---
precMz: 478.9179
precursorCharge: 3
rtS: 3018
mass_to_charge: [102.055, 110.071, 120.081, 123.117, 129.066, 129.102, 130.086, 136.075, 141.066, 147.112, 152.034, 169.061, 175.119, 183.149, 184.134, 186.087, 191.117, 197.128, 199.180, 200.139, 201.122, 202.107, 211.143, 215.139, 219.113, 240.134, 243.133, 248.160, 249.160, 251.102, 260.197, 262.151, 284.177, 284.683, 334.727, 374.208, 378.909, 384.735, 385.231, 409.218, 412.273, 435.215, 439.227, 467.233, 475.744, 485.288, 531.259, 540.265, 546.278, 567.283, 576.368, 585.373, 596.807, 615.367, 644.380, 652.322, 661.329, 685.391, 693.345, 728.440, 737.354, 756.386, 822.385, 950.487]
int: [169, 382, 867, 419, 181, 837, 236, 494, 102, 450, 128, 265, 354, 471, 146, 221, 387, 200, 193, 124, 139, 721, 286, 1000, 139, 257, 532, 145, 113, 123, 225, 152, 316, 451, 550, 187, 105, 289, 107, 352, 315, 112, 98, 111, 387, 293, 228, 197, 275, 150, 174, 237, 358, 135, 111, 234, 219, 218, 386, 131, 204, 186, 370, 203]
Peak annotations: y1 at 175.119, y2 at 262.151, y3 at 409.218, y4 at 546.278, y5 at 693.345, y6 at 822.385, y7 at 950.487, y7++ at 475.744, y8++ at 540.265, y9++ at 596.807, y10++ at 661.329, b2 at 243.133, y7-NH3++ at 467.233, y8-H2O++ at 531.259, y10-H2O++ at 652.322, a2 at 215.139, E immonium at 102.055, H immonium at 110.071, F immonium at 120.081
Proposed peptide: LELEKEFHFSR
Match confidence: very strong
Calculated mass: 1433.7303 Da | Mass error: +1.1 ppm | Share of listed intensity explained: 37% | Cleavages seen: 10 of 10 | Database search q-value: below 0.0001 | Species: Mus musculus | Residues the ladder does not order: none

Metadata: The sample was prepared from Mus musculus. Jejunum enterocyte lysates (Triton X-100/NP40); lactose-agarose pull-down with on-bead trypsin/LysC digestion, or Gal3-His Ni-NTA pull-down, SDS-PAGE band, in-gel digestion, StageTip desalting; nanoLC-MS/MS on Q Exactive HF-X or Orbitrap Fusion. Proteolytic enzyme: trypsin. MS/MS fragmentation: HCD.